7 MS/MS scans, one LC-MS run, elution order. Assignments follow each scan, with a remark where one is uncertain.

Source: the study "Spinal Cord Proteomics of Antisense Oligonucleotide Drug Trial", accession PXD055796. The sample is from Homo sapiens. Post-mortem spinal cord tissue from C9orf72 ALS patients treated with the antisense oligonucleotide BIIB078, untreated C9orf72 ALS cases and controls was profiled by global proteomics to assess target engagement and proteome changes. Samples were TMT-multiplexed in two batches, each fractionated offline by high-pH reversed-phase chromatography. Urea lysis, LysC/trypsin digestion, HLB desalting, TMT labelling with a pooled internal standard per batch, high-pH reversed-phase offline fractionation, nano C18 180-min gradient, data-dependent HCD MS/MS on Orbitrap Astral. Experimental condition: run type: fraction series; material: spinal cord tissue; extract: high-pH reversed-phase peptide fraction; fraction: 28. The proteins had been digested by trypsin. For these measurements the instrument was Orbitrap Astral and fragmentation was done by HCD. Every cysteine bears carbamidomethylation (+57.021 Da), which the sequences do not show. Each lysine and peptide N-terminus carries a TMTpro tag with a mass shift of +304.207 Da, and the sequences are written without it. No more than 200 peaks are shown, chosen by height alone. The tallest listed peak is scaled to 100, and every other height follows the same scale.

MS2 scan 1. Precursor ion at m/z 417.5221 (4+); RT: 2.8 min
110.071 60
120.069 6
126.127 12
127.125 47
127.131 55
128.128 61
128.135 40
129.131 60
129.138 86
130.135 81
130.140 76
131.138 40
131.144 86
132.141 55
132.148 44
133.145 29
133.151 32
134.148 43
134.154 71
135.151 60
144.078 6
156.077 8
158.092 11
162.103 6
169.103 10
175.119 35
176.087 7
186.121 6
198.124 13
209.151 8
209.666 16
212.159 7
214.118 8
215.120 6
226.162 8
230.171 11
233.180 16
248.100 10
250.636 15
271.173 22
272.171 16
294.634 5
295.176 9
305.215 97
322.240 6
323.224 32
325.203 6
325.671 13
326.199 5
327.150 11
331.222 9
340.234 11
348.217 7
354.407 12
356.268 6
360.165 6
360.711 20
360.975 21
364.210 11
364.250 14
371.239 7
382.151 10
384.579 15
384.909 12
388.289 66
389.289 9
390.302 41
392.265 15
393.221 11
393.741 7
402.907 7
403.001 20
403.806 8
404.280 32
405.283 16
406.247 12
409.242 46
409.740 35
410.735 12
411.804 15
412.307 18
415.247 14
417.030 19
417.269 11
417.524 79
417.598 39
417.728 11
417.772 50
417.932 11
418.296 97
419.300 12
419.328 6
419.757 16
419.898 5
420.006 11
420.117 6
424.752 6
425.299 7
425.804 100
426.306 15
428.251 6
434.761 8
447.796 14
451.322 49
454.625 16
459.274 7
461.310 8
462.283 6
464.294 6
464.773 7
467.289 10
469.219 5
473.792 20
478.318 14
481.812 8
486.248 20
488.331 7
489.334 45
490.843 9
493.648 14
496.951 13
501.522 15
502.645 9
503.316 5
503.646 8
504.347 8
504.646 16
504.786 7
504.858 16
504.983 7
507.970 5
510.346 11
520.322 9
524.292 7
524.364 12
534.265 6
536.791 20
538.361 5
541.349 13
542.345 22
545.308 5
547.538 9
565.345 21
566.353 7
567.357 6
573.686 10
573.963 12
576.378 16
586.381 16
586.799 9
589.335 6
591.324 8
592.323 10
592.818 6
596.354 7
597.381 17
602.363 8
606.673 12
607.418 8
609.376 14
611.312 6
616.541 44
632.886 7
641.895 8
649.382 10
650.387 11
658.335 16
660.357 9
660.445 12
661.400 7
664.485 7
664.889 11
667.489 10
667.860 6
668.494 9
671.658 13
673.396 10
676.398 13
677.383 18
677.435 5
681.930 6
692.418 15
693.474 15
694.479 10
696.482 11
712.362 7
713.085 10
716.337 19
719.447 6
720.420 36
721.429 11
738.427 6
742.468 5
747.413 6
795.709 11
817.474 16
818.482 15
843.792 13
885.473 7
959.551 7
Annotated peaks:
* 126.13 = reporter ion
* 127.13 = reporter ion
* 127.13 = reporter ion
* 128.13 = reporter ion
* 128.14 = reporter ion
* 129.13 = reporter ion
* 129.14 = reporter ion
* 130.14 = reporter ion
* 130.14 = reporter ion
* 131.14 = reporter ion
* 131.14 = reporter ion
* 132.14 = reporter ion
* 132.15 = reporter ion
* 133.15 = reporter ion
* 133.15 = reporter ion
* 134.15 = reporter ion
* 134.15 = reporter ion
* 135.15 = reporter ion
* 226.16 = y1^2+
* 305.22 = tag ion
* 360.71 = y4^2+
* 390.30 = a1
* 409.24 = y5^2+
* 409.74 = y5^2+ isotope
* 417.52 = precursor^4+
* 417.77 = precursor^4+ isotope
* 425.80 = b2^2+
* 426.31 = b2^2+ isotope
* 451.32 = y1
* 649.38 = y3
* 720.42 = y4
* 721.43 = y4 isotope
* 817.47 = y5
* 818.48 = y5 isotope
Sequence: LKPAT[Dehydrated]DK (tentative, 55%) / LKPATD[Dehydrated]K (speculative, 30%)
Same sequence; the site is what is uncertain.

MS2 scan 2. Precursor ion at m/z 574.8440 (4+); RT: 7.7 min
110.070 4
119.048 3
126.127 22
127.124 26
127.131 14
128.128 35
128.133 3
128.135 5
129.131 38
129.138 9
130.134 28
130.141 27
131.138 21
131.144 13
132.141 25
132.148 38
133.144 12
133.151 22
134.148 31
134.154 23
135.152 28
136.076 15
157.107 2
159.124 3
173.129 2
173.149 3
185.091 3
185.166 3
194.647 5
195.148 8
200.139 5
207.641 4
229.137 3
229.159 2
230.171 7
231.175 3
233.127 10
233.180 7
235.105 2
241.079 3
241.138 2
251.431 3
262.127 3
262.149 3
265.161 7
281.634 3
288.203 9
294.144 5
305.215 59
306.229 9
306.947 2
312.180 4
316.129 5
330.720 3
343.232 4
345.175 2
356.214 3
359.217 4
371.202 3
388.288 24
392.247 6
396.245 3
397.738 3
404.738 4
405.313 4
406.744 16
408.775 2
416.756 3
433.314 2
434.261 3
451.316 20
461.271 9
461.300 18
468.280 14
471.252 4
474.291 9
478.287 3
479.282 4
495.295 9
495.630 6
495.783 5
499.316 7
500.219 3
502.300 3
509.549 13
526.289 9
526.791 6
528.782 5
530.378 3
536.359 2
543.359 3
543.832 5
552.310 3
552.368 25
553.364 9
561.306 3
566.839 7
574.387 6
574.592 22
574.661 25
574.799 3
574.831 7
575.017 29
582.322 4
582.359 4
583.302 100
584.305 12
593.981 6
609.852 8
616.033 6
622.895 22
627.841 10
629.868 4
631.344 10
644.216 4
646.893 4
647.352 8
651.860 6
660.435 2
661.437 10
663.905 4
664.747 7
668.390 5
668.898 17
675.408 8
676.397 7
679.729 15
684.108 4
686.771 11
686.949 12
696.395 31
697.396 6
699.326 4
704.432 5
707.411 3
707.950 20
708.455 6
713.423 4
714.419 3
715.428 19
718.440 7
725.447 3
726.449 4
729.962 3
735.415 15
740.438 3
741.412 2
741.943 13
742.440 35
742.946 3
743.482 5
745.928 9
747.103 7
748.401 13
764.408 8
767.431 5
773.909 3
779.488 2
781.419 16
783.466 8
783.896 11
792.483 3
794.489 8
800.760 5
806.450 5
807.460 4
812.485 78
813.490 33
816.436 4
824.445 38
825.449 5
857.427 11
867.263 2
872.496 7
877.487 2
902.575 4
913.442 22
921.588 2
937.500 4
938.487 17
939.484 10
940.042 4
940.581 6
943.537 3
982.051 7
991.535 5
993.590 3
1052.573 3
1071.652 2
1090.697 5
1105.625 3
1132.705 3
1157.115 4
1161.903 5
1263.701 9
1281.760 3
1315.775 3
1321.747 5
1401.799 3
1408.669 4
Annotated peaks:
* 126.13 = reporter ion
* 127.12 = reporter ion
* 127.13 = reporter ion
* 128.13 = reporter ion
* 128.13 = reporter ion
* 128.14 = reporter ion
* 129.13 = reporter ion
* 129.14 = reporter ion
* 130.13 = reporter ion
* 130.14 = reporter ion
* 131.14 = reporter ion
* 131.14 = reporter ion
* 132.14 = reporter ion
* 132.15 = reporter ion
* 133.14 = reporter ion
* 133.15 = reporter ion
* 134.15 = reporter ion
* 134.15 = reporter ion
* 135.15 = reporter ion
* 136.08 = immonium Y
* 305.22 = tag ion
* 397.74 = y4-H2O^2+
* 406.74 = y4^2+
* 451.32 = y1
* 468.28 = b1
* 552.37 = y2
* 574.59 = precursor^4+
* 583.30 = b2
* 584.31 = b2 isotope
* 622.90 = y5^2+
* 660.44 = internal NLK
* 661.44 = internal NLK isotope
* 668.39 = a3
* 715.43 = y3
* 742.44 = b7^2+
* 742.95 = b7^2+ isotope
* 812.49 = y4
* 813.49 = y4 isotope
* 824.45 = b4
* 825.45 = b4 isotope
* 872.50 = b9^2+
* 938.49 = b5
* 939.48 = b5 isotope
Sequence: YDLQNLKPYTK as its M+1 isotope (firm, 99%)

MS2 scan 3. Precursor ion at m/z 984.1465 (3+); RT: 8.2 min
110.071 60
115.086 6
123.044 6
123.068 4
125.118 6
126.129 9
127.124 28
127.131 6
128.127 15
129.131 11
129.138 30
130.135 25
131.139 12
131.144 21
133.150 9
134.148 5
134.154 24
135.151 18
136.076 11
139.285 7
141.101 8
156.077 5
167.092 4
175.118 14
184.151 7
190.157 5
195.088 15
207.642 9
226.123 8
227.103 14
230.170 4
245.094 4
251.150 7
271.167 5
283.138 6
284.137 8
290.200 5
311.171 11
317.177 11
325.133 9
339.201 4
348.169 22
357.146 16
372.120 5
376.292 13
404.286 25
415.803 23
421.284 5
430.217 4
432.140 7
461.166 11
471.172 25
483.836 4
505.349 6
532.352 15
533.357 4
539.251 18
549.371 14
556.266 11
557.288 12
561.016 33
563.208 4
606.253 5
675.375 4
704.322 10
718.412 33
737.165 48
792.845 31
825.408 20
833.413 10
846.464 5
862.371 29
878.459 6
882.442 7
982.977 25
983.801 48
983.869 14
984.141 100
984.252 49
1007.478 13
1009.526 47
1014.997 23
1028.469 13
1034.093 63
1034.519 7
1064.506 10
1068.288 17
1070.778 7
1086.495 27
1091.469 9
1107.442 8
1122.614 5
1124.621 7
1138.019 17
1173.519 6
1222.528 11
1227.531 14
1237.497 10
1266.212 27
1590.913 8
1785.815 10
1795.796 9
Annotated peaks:
* 110.07 = immonium H
* 126.13 = reporter ion
* 127.12 = reporter ion
* 127.13 = reporter ion
* 128.13 = reporter ion
* 129.13 = reporter ion
* 129.14 = reporter ion
* 130.14 = reporter ion
* 131.14 = reporter ion
* 131.14 = reporter ion
* 133.15 = reporter ion
* 134.15 = reporter ion
* 134.15 = reporter ion
* 135.15 = reporter ion
* 136.08 = immonium Y
* 175.12 = y1
* 376.29 = a1
* 404.29 = b1
* 471.17 = internal PEED
* 532.35 = b2
* 533.36 = b2 isotope
* 718.41 = b4
* 846.46 = b5
* 1009.53 = b6
* 1015.00 = b15^2+
* 1122.61 = b7
* 1138.02 = b17^2+
* 1173.52 = y19^2+
Sequence: VQADQYIPEEDIHGEMDTIERR as its M+2 isotope (fair, 75%)

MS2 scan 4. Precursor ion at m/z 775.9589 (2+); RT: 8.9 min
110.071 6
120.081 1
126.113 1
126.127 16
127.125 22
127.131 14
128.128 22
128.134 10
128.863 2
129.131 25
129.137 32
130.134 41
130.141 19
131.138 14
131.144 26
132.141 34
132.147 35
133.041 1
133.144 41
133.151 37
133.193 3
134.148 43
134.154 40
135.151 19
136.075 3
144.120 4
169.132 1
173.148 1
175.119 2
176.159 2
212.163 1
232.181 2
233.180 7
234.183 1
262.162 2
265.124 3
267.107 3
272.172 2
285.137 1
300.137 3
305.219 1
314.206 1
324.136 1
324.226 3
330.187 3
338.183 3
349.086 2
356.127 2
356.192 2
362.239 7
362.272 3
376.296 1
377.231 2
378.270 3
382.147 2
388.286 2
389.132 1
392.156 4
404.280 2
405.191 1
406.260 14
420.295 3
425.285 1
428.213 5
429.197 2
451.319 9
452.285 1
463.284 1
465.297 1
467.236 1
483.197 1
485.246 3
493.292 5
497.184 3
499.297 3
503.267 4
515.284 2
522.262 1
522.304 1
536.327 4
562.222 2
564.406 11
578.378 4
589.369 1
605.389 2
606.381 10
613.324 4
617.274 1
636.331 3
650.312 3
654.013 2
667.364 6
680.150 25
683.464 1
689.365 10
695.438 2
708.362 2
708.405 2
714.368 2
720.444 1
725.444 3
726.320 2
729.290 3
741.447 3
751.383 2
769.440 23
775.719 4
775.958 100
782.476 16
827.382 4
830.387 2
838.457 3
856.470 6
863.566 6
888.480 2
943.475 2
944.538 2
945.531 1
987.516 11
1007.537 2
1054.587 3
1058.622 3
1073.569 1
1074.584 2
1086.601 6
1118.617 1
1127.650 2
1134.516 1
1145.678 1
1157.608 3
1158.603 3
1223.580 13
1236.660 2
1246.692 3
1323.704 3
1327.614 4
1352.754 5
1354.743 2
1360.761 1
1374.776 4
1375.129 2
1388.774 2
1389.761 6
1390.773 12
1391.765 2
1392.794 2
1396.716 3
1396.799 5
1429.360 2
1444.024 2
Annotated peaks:
* 126.13 = reporter ion
* 127.13 = reporter ion
* 127.13 = reporter ion
* 128.13 = reporter ion
* 128.13 = reporter ion
* 129.13 = reporter ion
* 129.14 = reporter ion
* 130.13 = reporter ion
* 130.14 = reporter ion
* 131.14 = reporter ion
* 131.14 = reporter ion
* 132.14 = reporter ion
* 132.15 = reporter ion
* 133.14 = reporter ion
* 133.15 = reporter ion
* 134.15 = reporter ion
* 134.15 = reporter ion
* 135.15 = reporter ion
* 136.08 = immonium Y
* 378.27 = a1
* 406.26 = b1
* 451.32 = y1
* 465.30 = a2
* 493.29 = b2
* 564.41 = y2
* 578.38 = a3
* 606.38 = b3
* 695.44 = y3
* 741.45 = a4
* 769.44 = b4
* 775.96 = precursor^2+
* 782.48 = y4
* 838.46 = b5-H2O
* 856.47 = b5
* 987.52 = b6
* 1058.62 = y6
* 1127.65 = y7-H2O
Sequence: TSLYSMIK (firm, 99%)

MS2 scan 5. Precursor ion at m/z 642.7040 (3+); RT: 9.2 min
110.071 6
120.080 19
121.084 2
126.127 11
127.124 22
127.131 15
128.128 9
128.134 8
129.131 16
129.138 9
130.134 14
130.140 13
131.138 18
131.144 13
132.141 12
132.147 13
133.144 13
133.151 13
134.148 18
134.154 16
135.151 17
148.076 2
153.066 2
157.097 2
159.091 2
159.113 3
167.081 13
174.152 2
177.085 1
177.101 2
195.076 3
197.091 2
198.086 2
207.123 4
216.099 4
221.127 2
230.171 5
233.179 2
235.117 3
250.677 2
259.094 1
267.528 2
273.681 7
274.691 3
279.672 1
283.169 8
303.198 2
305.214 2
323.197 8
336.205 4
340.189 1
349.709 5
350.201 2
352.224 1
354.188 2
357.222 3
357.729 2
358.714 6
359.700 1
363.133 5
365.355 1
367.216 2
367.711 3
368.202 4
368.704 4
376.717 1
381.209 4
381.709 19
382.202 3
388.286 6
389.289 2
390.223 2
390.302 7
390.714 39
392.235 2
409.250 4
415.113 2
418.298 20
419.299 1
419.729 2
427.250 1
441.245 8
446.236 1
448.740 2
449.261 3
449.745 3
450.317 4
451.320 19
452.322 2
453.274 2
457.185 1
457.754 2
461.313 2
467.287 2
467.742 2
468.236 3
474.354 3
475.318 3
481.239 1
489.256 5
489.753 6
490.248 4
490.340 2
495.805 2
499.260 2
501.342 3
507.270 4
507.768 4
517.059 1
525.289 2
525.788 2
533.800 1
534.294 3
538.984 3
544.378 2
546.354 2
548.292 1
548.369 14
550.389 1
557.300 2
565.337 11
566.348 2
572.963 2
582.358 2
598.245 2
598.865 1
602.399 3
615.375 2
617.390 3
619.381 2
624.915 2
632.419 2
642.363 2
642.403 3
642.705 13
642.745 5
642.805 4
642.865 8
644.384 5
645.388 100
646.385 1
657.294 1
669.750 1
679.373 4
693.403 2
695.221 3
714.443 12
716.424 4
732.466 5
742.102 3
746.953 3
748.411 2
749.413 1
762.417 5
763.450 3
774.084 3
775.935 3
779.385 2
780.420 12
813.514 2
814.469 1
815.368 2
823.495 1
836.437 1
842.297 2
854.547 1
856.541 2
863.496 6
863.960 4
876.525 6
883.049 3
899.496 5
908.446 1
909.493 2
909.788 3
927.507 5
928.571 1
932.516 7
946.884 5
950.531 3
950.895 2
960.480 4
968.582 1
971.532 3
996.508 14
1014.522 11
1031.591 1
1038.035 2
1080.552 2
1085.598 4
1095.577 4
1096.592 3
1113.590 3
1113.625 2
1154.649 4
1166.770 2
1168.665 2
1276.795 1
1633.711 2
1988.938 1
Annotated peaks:
* 120.08 = immonium F
* 121.08 = immonium F isotope
* 126.13 = reporter ion
* 127.12 = reporter ion
* 127.13 = reporter ion
* 128.13 = reporter ion
* 128.13 = reporter ion
* 129.13 = reporter ion
* 129.14 = reporter ion
* 130.13 = reporter ion
* 130.14 = reporter ion
* 131.14 = reporter ion
* 131.14 = reporter ion
* 132.14 = reporter ion
* 132.15 = reporter ion
* 133.14 = reporter ion
* 133.15 = reporter ion
* 134.15 = reporter ion
* 134.15 = reporter ion
* 135.15 = reporter ion
* 274.69 = y2^2+
* 305.21 = tag ion
* 357.73 = y4^2+
* 363.13 = internal M[Oxidation]NT
* 390.30 = a1
* 418.30 = b1
* 419.30 = b1 isotope
* 451.32 = y1
* 452.32 = y1 isotope
* 548.37 = y2
* 565.34 = b2
* 615.38 = b3-CH4SO
* 617.39 = y3
* 642.71 = precursor^3+
* 679.37 = b3
* 714.44 = y4
* 716.42 = b4-CH4SO
* 762.42 = b4-H2O
* 780.42 = b4
* 813.51 = y5
* 863.50 = b5-CH4SO
* 899.50 = a5
* 909.49 = b5-H2O
* 927.51 = b5
* 996.51 = b6-H2O
* 1014.52 = b6
* 1085.60 = a7
* 1095.58 = b7-H2O
* 1113.59 = b7
Sequence: IM[Oxidation]NTFSVVPS[Dehydrated]PK (good, 85%)

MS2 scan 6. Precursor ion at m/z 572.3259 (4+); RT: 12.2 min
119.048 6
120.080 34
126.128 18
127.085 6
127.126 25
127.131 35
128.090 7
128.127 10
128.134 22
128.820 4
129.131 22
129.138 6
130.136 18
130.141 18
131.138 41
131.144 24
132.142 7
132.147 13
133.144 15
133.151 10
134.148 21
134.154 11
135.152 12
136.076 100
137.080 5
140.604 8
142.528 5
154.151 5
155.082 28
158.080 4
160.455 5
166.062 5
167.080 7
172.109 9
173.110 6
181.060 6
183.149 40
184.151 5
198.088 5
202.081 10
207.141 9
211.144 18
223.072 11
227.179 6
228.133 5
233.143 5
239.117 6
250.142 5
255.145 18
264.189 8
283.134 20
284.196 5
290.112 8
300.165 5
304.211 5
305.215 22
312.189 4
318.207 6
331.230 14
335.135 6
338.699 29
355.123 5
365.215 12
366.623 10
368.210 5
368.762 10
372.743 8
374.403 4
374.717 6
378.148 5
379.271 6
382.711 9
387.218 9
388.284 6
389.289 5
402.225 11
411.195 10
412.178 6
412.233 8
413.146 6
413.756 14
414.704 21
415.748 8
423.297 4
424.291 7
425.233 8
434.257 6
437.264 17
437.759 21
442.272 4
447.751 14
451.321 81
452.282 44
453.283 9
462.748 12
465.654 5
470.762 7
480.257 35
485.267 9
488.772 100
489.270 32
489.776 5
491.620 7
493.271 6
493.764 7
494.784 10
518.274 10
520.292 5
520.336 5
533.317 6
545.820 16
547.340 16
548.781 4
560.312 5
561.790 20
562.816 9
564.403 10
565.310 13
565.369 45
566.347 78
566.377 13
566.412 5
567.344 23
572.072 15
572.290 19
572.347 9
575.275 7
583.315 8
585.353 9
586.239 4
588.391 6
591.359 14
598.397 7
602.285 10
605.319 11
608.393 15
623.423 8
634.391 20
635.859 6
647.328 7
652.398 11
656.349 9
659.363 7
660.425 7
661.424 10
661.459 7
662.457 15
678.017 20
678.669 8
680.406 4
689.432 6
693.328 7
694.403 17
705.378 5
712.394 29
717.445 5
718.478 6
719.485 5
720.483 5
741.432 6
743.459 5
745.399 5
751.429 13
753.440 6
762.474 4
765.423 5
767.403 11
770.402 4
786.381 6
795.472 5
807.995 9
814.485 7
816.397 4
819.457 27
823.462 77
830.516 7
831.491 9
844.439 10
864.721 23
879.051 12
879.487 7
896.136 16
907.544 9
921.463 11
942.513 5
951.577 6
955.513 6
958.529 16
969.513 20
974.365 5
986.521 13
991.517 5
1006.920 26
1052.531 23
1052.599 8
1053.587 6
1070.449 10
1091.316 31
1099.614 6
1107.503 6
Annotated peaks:
* 120.08 = immonium F
* 126.13 = reporter ion
* 127.09 = internal PG-CO
* 127.13 = reporter ion
* 127.13 = reporter ion
* 128.13 = reporter ion
* 128.13 = reporter ion
* 129.13 = reporter ion
* 129.14 = reporter ion
* 130.14 = reporter ion
* 130.14 = reporter ion
* 131.14 = reporter ion
* 131.14 = reporter ion
* 132.14 = reporter ion
* 132.15 = reporter ion
* 133.14 = reporter ion
* 133.15 = reporter ion
* 134.15 = reporter ion
* 134.15 = reporter ion
* 135.15 = reporter ion
* 136.08 = immonium Y
* 137.08 = immonium Y isotope
* 155.08 = internal PG
* 183.15 = internal IP-CO
* 184.15 = internal IP-CO isotope
* 202.08 = internal SN
* 211.14 = internal IP
* 305.22 = tag ion
* 335.14 = internal NGY
* 338.70 = y3-H2O^2+
* 365.22 = internal PIPG
* 411.20 = internal PGQQ
* 424.29 = a1
* 451.32 = y1
* 452.28 = b1
* 453.28 = b1 isotope
* 480.26 = y6-NH3^2+
* 488.77 = y6^2+
* 489.27 = y6^2+ isotope
* 489.78 = y6^2+ 2nd isotope
* 565.37 = b2
* 566.35 = y2
* 566.38 = b2 isotope
* 572.07 = precursor^4+
* 634.39 = b3-H2O
* 652.40 = b3
* 694.40 = y3
* 795.47 = a5
* 823.46 = b5
* 879.49 = y5
* 958.53 = y6-H2O
* 986.52 = b6
* 1099.61 = b7
Sequence: FLSNGYIPIPGQQDK as its M+1 isotope (firm, 99%)

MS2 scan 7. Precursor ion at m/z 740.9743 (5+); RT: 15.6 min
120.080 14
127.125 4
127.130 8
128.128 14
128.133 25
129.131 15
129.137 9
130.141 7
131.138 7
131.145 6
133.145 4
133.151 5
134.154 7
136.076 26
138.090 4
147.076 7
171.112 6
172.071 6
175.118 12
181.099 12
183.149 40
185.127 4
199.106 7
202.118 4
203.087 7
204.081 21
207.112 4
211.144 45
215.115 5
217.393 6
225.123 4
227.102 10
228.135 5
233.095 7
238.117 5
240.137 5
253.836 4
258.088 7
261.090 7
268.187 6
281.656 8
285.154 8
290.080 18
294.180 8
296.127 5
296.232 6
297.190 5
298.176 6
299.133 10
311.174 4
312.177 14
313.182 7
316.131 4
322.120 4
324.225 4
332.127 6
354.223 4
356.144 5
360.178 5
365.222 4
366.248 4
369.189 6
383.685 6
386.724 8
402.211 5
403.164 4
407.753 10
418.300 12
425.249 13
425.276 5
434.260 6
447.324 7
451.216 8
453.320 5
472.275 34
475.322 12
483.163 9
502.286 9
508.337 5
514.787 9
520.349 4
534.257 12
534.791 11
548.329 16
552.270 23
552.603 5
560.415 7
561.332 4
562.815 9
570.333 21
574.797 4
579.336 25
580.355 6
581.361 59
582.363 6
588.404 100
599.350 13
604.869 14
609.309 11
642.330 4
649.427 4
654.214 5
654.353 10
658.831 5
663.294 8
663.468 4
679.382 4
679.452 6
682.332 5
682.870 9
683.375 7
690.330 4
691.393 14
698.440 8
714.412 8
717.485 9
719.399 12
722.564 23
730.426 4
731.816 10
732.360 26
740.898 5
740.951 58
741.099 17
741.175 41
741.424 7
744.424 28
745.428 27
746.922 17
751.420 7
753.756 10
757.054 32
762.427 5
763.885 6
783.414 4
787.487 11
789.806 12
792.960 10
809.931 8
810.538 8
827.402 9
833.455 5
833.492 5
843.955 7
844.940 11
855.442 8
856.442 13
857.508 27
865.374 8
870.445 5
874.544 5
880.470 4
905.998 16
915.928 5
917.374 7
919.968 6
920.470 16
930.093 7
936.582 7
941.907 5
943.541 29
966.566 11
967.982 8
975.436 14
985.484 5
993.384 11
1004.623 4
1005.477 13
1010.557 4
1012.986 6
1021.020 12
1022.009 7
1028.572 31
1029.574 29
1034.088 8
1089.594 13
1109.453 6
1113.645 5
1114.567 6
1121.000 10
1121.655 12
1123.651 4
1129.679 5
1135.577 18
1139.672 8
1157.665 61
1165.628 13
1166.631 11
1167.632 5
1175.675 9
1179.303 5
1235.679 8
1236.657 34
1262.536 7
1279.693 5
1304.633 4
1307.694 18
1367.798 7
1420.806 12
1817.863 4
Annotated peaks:
* 127.13 = reporter ion
* 127.13 = reporter ion
* 128.13 = reporter ion
* 128.13 = reporter ion
* 129.13 = reporter ion
* 129.14 = reporter ion
* 130.14 = reporter ion
* 131.14 = reporter ion
* 131.15 = reporter ion
* 133.15 = reporter ion
* 133.15 = reporter ion
* 134.15 = reporter ion
* 136.08 = immonium Y
* 175.12 = y1
* 285.15 = internal LNG
* 312.18 = y2
* 313.18 = y2 isotope
* 332.13 = internal AME
* 386.72 = y6^2+
* 403.16 = internal IEC
* 418.30 = b1
* 514.79 = y9^2+
* 574.80 = y10-NH3^2+
* 581.36 = b2
* 582.36 = b2 isotope
* 642.33 = y5-NH3
* 654.35 = y12^2+
* 744.42 = b3
* 745.43 = b3 isotope
* 855.44 = y16^2+
* 857.51 = b4
* 919.97 = y17^2+
* 920.47 = y17^2+ isotope
* 985.48 = y18^2+
* 1010.56 = b6-H2O
* 1021.02 = y19^2+
* 1028.57 = b6
* 1029.57 = b6 isotope
* 1123.65 = b7-H2O
* 1135.58 = y22^2+
* 1165.63 = y10
* 1166.63 = y10 isotope
* 1167.63 = y10 2nd isotope
* 1236.66 = y11
* 1307.69 = y12
Sequence: LYYLNGIECAASAMEMSAIAAHNAALLAYHR as its M+1 isotope (firm, 98%)